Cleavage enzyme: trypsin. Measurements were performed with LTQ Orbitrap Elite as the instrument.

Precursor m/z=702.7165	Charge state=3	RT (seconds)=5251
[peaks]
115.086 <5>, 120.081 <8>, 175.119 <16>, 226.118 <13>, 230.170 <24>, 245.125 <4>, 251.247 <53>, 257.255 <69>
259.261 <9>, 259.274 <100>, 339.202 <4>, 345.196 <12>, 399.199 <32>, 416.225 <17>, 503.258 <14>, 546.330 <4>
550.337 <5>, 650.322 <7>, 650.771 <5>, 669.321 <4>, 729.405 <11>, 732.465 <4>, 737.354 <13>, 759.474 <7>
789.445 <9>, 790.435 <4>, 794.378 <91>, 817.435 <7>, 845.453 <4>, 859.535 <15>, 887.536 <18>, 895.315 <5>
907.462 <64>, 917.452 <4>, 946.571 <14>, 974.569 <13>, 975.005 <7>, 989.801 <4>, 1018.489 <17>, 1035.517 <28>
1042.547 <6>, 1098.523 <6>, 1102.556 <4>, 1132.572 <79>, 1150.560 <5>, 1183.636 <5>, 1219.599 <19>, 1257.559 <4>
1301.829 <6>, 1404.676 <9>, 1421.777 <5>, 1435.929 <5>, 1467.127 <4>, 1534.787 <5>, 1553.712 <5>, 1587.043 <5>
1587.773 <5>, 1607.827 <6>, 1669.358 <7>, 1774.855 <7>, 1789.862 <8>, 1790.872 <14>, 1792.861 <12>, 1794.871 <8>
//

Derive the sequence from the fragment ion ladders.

A precursor at m/z 702.7165 with charge 3+ means a neutral mass of 2105.128 Da.

y-ion ladder, read starting at the C-terminus, from H2O plus a proton (19.018):
y1 175.119: +156.101 = R
y? 416.225: +241.106 = an unread stretch
y? 503.258: +87.033 = S
y? 650.322: +147.064 = F
y? 737.354: +87.032 = S
y? 794.378: +57.024 = G
y? 907.462: +113.084 = L/I
y? 1035.517: +128.055 = Q
y? 1132.572: +97.055 = P
y? 1219.599: +87.027 = S
y? 1404.676: +185.077 = possibly A + N, or G + Q (order not shown)
What remains between the final y ion and the whole peptide (MH+)? 701.46 = possibly D + K(+229.16), after taking off the terminal +229.16 (order not shown)

The b ions, taken from the N-terminus, build up from a proton (1.007):
b1 345.196: +344.189 = D with the terminal +229.16
b3 759.474: +414.278 = possibly G + K(+229.16) (order not shown)
b4 887.536: +128.062 = Q
b5 974.569: +87.033 = S

The complement of y 1404.676 lies 357.27 from b 345.196: K(+229.16)
The complement of y 1404.676 lies 57.01 from b 759.474: G

So far the sequence reads [TMT6plex]-DK[TMT6plex]GQSPQLGSFS<241.106>R, with masses in place of the unread parts. L stands for leucine or isoleucine, which have the same mass.

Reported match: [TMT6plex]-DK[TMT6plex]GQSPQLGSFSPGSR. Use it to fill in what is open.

241.106 = PGS (calculated 241.106)
The peptide's calculated mass is 2105.127 Da.

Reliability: very high
Fragment matches: {"175.12": "y1", "416.23": "y4", "503.26": "y5", "650.32": "y6", "737.35": "y7", "794.38": "y8", "907.46": "y9", "1035.52": "y10", "1132.57": "y11", "1219.60": "y12", "1404.68": "y14", "345.20": "b1", "759.47": "b3", "887.54": "b4", "974.57": "b5", "245.13": "y2-NH3", "399.20": "y4-NH3", "1018.49": "y10-NH3", "859.54": "a4", "946.57": "a5", "226.12": "internal-PQ", "339.20": "internal-PQL", "120.08": "imm(F)", "230.17": "intact tag"}